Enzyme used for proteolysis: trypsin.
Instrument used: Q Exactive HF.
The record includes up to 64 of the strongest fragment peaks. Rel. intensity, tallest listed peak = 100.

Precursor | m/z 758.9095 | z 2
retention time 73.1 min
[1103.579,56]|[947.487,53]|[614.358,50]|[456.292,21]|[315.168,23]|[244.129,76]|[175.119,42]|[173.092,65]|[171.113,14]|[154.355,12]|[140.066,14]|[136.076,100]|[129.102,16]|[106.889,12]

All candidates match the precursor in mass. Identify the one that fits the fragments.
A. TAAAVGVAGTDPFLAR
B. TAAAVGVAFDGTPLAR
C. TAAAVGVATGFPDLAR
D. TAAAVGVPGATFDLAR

Choice B, TAAAVGVAFDGTPLAR.

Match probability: 99%
Peak labels: 175.119 y1+ | 456.292 y4+ | 614.358 y6+ | 947.487 y9+ | 1103.579 y11+ | 173.092 b2+ | 244.129 b3+ | 315.168 b4+ | 171.113 internal AV